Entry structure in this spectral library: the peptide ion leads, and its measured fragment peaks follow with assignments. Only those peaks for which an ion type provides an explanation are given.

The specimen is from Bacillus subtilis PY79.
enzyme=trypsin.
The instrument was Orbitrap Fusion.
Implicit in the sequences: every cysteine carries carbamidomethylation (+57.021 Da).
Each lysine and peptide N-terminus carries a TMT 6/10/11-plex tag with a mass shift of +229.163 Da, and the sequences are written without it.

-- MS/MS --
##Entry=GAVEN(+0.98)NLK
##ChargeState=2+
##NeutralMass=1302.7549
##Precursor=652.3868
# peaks
230.171	1000 "intact tag"
287.192	60 "b1"
330.235	69 "a2"
358.230	154 "b2"
376.277	273 "y1"
429.304	57 "a3"
457.299	113 "b3"
489.361	68 "y2"
586.341	141 "b4"
603.405	297 "y3"
701.369	274 "b5"
718.433	89 "y4"
815.415	93 "b6"
847.478	57 "y5"
900.502	34 "a7"
928.497	32 "b7"
946.536	33 "y6"
Certainty: very strong, 99%

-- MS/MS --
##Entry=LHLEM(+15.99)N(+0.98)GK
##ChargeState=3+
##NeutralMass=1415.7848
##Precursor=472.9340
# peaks
102.055	32 "Imm-E"
110.071	171 "Imm-H"
230.171	1000 "intact tag"
315.260	111 "a1"
343.255	288 "b1"
359.250	22 "y1-NH3"
376.277	774 "y1"
433.299	345 "y2"
452.320	322 "a2"
480.315	818 "b2"
530.315	21 "y3-H2O"
548.326	223 "y3"
565.404	61 "a3"
593.400	116 "b3"
631.364	164 "y4-CH4SO"
694.448	35 "a4"
695.363	17 "y4"
722.443	117 "b4"
760.407	74 "y5-CH4SO"
805.479	22 "b5-CH4SO"
873.491	16 "y6-CH4SO"
Certainty: very strong, 99%

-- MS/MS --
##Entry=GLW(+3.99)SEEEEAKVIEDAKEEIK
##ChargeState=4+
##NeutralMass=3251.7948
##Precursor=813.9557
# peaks
230.171	1000 "intact tag"
287.193	140 "b1"
372.282	113 "a2"
376.277	438 "y1"
400.277	131 "b2"
489.362	194 "y2"
590.352	170 "b3"
618.405	157 "y3"
677.385	92 "b4"
701.406	196 "y8-H2O(2+)"
747.447	159 "y4"
778.431	68 "a5"
806.427	166 "b5"
907.480	62 "a6"
935.471	162 "b6"
1064.513	161 "b7"
1104.705	90 "y5"
1175.749	989 "y6"
1193.567	87 "b8"
1194.560	120 "b8 iso1"
1264.597	144 "b9"
1290.770	108 "y7"
1419.804	171 "y8"
1532.906	208 "y9"
1593.856	147 "a10"
1621.854	495 "b10"
1631.968	172 "y10"
1692.926	89 "a11"
1720.920	167 "b11"
1833.995	145 "b12"
1963.041	184 "b13"
2060.270	332 "y12"
2078.075	818 "b14"
2189.309	170 "y13"
2447.395	141 "y15"
2663.462	99 "y17"
2836.507	160 "y18-NH3"
Certainty: strong, 90%